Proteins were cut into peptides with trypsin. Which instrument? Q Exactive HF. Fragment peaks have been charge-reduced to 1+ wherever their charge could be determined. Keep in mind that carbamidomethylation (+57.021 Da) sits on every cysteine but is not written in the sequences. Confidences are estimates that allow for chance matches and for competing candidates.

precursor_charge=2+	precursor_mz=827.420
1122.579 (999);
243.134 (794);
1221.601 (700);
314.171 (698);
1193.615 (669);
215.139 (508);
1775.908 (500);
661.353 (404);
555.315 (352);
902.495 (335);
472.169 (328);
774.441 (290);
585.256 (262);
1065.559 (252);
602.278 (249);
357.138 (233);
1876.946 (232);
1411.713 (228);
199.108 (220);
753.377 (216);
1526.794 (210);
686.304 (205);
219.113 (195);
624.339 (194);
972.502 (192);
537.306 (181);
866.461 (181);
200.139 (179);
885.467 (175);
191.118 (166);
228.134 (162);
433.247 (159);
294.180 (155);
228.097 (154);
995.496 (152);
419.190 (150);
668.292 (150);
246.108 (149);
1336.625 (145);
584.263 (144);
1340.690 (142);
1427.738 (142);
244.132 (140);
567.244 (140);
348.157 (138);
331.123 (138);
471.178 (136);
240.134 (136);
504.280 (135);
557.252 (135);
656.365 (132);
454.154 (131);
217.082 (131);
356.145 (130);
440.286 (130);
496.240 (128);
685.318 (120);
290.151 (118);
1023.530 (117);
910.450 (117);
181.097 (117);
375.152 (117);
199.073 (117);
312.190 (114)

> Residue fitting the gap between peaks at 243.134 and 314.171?
Gap of 71.037 observed, consistent with residue mass 71.037 for alanine (A).

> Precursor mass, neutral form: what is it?
Result 1652.825 Da; calc: (m/z − 1.00728) × 2.

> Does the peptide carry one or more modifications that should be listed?
Nope.

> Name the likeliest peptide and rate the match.
LEAFAGYQITNDLAK
Match confidence: 0.90
Could also be: none found

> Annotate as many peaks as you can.
661.353 -> y6 | 774.441 -> y7 | 902.495 -> y8 | 1065.559 -> y9 | 1122.579 -> y10 | 1193.615 -> y11 | 1340.690 -> y12 | 1411.713 -> y13 | 243.134 -> b2 | 314.171 -> b3 | 200.139 -> y2-H2O | 885.467 -> y8-NH3 | 215.139 -> a2 | 290.151 -> int(AFA) | 331.123 -> int(TND) | 348.157 -> int(EAF) | 419.190 -> int(EAFA)